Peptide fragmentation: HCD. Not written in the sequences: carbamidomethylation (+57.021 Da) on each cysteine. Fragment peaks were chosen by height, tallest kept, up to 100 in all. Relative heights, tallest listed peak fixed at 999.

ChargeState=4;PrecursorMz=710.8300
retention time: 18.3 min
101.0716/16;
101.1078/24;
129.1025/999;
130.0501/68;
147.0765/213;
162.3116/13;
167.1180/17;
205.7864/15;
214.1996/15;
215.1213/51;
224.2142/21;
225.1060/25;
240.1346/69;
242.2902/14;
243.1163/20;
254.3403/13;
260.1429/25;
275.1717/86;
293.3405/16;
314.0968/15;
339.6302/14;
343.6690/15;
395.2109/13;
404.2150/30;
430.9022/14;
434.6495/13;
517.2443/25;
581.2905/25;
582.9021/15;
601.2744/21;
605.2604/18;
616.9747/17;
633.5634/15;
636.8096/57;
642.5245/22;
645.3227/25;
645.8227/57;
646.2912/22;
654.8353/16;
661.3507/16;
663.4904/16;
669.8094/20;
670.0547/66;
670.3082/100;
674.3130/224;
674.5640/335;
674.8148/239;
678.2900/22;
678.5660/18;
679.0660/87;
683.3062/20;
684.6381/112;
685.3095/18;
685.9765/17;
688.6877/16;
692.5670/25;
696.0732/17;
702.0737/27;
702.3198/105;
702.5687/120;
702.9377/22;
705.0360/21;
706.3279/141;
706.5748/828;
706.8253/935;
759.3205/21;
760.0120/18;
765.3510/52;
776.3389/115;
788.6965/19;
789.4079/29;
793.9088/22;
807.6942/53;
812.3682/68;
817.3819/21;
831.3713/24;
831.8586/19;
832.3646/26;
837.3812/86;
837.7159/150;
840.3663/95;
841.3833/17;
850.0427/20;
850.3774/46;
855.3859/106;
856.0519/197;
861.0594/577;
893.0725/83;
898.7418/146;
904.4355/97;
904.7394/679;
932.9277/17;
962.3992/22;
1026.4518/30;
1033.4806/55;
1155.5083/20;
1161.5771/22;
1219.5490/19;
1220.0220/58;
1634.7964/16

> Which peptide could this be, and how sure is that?
KMASEREGSGSSGTGEQKEDQKEEKQ [very strong]

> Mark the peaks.
706.8253 is prec-NH3++++ M+1; 706.5748 is prec-NH3++++; 904.7394 is y25+++; 861.0594 is y24+++; 147.0765 is y1; 856.0519 is b24+++; 837.7159 is y23+++ M+1; 898.7418 is b25+++; 706.3279 is prec-H2O++++; 776.3389 is b16++; 684.6381 is b20+++; 670.3082 is y19+++; 904.4355 is y7; 840.3663 is b17++; 837.3812 is y23+++; 275.1717 is y2; 130.0501 is y1-NH3; 636.8096 is y10-NH3++; 1033.4806 is b10; 765.3510 is y21+++; 404.2150 is y3; 1026.4518 is b20++; 789.4079 is y6; 832.3646 is b17-NH3++ M+1; 517.2443 is b10++; 645.3227 is y10++; 581.2905 is y9++; 260.1429 is b2; 831.3713 is b17-H2O++; 101.1078 is a1; 646.2912 is b19+++; 1161.5771 is y9; 817.3819 is y14++; 243.1163 is b2-NH3; 683.3062 is b14++; 831.8586 is b17-NH3++; 932.9277 is y17++; 661.3507 is y5; 101.0716 is immonium Q; 343.6690 is b6-NH3++; 395.2109 is y6++

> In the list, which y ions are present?
y1, y2, y3, y5, y6, y7, y9, y10, y14, y17, y19, y21, y23, y24 and y25.

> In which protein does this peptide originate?
Stress-70 protein, mitochondrial (HSPA9, P38646), residues 654 to 679.